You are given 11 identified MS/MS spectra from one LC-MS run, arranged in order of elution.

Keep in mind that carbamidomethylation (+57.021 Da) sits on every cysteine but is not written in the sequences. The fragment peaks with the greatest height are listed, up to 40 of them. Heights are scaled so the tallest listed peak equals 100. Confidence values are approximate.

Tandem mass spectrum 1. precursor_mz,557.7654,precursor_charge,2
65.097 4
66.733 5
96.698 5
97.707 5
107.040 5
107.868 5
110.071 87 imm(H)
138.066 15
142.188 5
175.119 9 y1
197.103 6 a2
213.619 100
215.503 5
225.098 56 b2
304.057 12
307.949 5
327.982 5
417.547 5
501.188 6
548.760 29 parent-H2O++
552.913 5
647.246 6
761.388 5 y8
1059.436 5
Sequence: HSENSGASVAR 90%
Intensity explained: 49%

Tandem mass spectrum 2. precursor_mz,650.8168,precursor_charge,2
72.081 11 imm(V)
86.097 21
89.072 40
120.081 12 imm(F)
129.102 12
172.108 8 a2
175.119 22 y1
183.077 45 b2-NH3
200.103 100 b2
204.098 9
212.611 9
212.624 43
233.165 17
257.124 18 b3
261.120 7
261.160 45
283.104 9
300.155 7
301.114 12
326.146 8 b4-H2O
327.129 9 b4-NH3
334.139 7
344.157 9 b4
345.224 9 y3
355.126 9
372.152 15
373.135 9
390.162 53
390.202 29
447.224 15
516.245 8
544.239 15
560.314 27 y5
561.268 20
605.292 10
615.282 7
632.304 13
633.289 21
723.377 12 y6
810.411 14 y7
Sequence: AQGSFSYSQAVR 99%
Intensity explained: 40%

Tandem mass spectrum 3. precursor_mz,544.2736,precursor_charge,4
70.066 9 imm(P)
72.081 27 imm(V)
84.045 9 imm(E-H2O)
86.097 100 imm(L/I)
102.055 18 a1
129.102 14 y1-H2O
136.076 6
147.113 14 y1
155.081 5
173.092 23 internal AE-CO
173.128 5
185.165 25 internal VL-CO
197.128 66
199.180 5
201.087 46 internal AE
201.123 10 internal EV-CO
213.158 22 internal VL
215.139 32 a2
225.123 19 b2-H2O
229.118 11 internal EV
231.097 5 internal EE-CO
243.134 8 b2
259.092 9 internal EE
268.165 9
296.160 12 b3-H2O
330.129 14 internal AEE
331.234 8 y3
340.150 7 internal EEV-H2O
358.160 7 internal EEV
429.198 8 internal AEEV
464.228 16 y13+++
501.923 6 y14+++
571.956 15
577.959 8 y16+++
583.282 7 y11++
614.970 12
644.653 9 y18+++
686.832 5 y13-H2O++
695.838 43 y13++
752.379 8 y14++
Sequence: ELAEEVLPQHHTGASEDALK 90%
Intensity explained: 82%

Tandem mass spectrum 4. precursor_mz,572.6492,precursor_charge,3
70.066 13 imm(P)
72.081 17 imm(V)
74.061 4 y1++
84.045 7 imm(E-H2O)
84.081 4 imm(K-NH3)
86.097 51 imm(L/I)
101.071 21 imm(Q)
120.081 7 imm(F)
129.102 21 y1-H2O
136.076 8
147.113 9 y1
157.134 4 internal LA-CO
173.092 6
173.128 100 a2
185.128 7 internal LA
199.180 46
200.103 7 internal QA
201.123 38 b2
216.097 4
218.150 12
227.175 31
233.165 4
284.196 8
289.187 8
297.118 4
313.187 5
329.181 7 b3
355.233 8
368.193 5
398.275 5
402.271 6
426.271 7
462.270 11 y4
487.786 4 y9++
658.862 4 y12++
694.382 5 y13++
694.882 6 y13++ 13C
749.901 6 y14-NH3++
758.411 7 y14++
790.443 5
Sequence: TVQANVEAELAKPAFK 90%
Intensity explained: 67%

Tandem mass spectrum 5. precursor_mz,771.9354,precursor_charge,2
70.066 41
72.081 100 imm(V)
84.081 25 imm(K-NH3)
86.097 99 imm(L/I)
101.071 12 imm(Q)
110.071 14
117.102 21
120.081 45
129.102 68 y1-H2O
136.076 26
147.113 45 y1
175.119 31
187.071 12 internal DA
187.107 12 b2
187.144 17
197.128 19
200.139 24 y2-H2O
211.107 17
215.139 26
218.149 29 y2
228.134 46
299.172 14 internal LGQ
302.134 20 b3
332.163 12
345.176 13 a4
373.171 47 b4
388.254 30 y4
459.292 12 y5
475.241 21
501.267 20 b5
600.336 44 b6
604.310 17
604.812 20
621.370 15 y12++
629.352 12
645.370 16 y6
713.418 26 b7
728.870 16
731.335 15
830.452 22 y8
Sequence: VSDAKVLGQWAGLAK 99%
Intensity explained: 63%

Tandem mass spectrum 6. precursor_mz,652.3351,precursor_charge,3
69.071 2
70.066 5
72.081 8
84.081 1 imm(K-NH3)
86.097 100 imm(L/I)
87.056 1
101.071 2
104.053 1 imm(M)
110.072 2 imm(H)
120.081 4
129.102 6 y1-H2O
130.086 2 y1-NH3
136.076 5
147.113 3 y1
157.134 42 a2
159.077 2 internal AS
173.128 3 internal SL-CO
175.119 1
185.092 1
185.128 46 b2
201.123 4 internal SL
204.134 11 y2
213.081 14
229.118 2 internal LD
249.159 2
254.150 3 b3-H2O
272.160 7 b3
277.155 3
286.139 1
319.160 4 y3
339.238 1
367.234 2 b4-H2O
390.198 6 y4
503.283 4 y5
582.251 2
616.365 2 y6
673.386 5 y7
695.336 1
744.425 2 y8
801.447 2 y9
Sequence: IASLDEHIGM(+15.99)AGAGLLADGK 99%
Intensity explained: 82%

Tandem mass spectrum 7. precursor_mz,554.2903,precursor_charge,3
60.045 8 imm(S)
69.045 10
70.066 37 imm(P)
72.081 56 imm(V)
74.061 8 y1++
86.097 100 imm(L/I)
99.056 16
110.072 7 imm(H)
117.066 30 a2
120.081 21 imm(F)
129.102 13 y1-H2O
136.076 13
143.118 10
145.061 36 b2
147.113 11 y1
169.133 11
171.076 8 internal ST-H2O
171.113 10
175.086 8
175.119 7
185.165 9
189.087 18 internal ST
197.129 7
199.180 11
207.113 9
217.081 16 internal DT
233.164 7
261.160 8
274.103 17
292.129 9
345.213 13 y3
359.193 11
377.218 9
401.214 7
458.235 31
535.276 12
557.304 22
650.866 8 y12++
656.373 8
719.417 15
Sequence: GSDTLVSHLASTFPTK 90%
Intensity explained: 58%

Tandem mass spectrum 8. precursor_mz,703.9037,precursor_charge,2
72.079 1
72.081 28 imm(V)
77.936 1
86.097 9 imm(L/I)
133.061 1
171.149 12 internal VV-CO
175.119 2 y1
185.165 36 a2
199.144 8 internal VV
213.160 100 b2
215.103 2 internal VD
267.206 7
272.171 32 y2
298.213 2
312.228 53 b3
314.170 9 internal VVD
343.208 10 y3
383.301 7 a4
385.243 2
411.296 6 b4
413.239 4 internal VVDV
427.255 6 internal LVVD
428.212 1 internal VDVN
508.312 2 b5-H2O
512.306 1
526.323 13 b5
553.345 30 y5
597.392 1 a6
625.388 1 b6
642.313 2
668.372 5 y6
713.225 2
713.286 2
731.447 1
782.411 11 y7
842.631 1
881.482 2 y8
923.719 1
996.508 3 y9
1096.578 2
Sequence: VLVVDVNDPLAPR 99%
Intensity explained: 94%

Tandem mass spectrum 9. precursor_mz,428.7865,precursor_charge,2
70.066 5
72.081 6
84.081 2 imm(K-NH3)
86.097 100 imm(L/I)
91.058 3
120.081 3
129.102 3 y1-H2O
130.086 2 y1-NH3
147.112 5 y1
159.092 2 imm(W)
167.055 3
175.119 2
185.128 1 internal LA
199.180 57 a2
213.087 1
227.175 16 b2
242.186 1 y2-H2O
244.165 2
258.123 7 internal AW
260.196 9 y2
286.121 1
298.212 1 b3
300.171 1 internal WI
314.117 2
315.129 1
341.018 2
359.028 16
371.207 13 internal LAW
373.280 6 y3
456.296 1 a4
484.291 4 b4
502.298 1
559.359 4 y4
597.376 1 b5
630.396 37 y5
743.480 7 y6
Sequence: LLAWILK 99%
Intensity explained: 85%

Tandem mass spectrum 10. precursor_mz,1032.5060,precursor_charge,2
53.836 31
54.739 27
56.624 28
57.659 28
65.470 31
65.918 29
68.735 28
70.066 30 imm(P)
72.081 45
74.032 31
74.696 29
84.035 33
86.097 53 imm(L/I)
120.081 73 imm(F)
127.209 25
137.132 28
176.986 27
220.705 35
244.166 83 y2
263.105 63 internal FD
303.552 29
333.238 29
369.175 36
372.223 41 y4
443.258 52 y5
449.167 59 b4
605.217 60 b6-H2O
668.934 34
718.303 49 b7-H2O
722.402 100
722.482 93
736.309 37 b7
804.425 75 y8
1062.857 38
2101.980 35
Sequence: DAFDSSLFTYLPTYAGAPK 90%
Intensity explained: 44%

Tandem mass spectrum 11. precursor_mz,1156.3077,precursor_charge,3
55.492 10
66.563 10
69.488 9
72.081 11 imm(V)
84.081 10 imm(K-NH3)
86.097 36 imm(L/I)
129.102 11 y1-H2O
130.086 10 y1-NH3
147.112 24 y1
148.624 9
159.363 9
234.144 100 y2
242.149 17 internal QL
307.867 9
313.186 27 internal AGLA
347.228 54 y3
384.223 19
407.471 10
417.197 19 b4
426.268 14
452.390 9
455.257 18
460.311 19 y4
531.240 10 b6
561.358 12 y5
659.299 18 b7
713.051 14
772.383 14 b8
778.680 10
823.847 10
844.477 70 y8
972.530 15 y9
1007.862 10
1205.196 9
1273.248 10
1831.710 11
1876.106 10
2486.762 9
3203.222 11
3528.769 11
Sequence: DSLTGGQLTGLNLTSGLIAGLAAAVISQPADTLLSK 90%
Intensity explained: 66%

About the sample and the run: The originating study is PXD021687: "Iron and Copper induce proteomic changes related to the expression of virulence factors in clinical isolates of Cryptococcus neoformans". Organism of origin: Cryptococcus neoformans VNI. Experimental condition: strain: clinical isolate 2807 (VNI); material: cytoplasmic protein extract of yeast cells; medium: minimal medium. Enzymatic digestion was performed using trypsin. These spectra were measured on Q Exactive HF.